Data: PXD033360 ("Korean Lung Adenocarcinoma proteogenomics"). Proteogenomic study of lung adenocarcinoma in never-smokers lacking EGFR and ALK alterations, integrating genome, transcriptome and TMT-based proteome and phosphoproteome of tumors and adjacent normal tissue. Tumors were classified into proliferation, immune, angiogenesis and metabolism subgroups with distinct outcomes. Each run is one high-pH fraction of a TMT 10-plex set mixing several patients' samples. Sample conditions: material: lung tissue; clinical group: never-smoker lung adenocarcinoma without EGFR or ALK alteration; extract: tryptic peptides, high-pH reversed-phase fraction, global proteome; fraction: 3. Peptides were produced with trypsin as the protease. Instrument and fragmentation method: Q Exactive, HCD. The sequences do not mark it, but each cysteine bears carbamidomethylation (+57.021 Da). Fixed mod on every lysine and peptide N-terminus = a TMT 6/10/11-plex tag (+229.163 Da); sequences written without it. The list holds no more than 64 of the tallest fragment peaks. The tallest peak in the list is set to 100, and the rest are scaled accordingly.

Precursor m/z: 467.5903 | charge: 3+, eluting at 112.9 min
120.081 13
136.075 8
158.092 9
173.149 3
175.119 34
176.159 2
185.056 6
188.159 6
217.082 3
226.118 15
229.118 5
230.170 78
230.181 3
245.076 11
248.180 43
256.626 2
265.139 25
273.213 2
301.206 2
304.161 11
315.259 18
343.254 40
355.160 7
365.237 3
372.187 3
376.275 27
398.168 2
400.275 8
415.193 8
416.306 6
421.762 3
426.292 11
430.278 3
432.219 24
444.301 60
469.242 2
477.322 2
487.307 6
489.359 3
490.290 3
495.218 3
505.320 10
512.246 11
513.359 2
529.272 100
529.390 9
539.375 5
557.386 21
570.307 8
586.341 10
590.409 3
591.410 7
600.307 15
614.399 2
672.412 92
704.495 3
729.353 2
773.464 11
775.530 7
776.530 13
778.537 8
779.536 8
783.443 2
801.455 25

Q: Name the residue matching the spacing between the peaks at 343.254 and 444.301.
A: Subtraction gives 101.047, which matches the residue mass of threonine (T) (101.048).

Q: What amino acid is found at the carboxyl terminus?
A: Arginine (R).

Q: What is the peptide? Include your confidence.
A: LTIDEAPQER - 99%

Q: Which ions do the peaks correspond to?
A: y1-NH3 = 158.092; y1 = 175.119; internal DE-CO = 217.082; internal PQ = 226.118; internal ID = 229.118; intact tag = 230.170; internal DE = 245.076; y4-NH3²⁺ = 256.626; y4²⁺ = 265.139; y2 = 304.161; a1 = 315.259; b1 = 343.254; internal PQE = 355.160; y3-NH3 = 415.193; a2 = 416.306; b2-H2O = 426.292; y3 = 432.219; b2 = 444.301; y4-NH3 = 512.246; y4 = 529.272; a3 = 529.390; b3-H2O = 539.375; b3 = 557.386; y5 = 600.307; b4 = 672.412; y6 = 729.353; a5 = 773.464; b5-H2O = 783.443; b5 = 801.455

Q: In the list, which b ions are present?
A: b1, b2, b3, b4 and b5.

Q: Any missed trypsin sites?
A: Count: 0.

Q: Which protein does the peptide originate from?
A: Synaptotagmin-like protein 1 (SYTL1, Q8IYJ3), residues 139 to 148.

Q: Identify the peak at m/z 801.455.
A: At m/z 801.455: b5, corresponding to the first 5 residues (LTIDE), charge 1+.